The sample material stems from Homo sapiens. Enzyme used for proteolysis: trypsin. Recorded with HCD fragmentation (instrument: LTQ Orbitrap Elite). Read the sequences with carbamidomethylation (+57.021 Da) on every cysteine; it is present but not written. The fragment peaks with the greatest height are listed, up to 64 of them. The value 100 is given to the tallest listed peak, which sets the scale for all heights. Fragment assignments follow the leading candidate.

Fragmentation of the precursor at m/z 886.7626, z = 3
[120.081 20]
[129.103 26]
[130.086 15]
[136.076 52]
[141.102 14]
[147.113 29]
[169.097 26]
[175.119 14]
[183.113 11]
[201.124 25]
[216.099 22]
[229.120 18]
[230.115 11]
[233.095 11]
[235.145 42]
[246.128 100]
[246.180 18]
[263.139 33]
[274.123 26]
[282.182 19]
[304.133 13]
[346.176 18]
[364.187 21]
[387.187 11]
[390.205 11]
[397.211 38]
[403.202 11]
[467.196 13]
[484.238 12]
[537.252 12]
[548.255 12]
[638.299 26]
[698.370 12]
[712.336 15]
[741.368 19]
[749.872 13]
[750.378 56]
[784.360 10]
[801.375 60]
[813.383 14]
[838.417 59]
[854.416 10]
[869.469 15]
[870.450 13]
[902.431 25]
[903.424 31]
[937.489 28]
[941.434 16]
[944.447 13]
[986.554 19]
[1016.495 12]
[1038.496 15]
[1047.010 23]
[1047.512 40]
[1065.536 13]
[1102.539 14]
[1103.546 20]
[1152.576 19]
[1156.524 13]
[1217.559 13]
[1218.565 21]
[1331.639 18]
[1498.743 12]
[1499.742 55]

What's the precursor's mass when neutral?
Neutral mass = 3 × (m/z − 1.00728) = 2657.266 Da.

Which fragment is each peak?
y1-H2O (129.103) | y1-NH3 (130.086) | immonium Y (136.076) | y1 (147.113) | a2 (235.145) | y2 (246.180) | b2 (263.139) | internal-TMA (304.133) | b3-H2O (346.176) | b3 (364.187) | internal-KEE (387.187) | internal-YTMA (467.196) | internal-PKEE (484.238) | y4 (537.252) | b5-H2O (548.255) | y5 (638.299) | internal-PPKEEM (712.336) | y7 (838.417) | b8-H2O (870.450) | y8 (937.489) | y16-NH3^2+ (941.434) | y18-NH3^2+ (1038.496) | y18^2+ (1047.010) | y18^2+ iso1 (1047.512) | y9 (1065.536) | y10 (1152.576)

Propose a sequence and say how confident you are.
VYTMAPPKEEMTQSQVSITCMVK
Chance of being right: 99%

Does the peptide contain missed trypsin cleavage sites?
The enzyme failed to cut after K8, giving a count of 1.